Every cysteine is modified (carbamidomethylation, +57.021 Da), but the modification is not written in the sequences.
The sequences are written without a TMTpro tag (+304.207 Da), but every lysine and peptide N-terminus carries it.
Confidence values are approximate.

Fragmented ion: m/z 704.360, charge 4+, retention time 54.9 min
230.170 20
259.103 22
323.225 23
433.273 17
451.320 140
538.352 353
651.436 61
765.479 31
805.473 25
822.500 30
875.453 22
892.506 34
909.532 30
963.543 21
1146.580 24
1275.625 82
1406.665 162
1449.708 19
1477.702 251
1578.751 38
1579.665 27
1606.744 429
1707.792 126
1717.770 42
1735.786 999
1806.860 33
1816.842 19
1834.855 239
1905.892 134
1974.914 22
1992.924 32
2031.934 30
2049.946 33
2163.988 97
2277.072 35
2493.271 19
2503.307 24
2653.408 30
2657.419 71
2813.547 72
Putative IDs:
1. QAQQDRDEMAEEVASGNLSK, probability 99%
Chemical formula: C103[13C]14H194N30[15N]4O43S
Explained intensity: 93%
Bond coverage: 15 of 19
Neutral mass: 2813.411 Da
Assigned peaks: 451.320 is y1, 538.352 is y2, 651.436 is y3, 765.479 is y4, 822.500 is y5, 909.532 is y6, 433.273 is b1, 875.453 is b5, 1146.580 is b7, 1275.625 is b8, 1406.665 is b9, 1477.702 is b10, 1606.744 is b11, 1735.786 is b12, 1834.855 is b13, 1905.892 is b14, 1992.924 is b15, 2049.946 is b16, 2163.988 is b17, 2277.072 is b18, 805.473 is y5-NH3, 892.506 is y6-NH3, 963.543 is y7-NH3, 1717.770 is b12-H2O, 1816.842 is b13-H2O, 1974.914 is b15-H2O, 2031.934 is b16-H2O, 1449.708 is a10, 1578.751 is a11, 1707.792 is a12, 1806.860 is a13, 259.103 is int(SGN)

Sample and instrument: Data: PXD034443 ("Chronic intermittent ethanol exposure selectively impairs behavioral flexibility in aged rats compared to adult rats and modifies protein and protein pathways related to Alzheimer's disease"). This one is from Rattus norvegicus. Conditions of this sample: material: hippocampus; time: young adult (8 weeks old at start); tmt mix: ethanol gavage and water gavage rats; fraction: 12. For digestion, trypsin was used. Analysis was carried out on Q Exactive HF.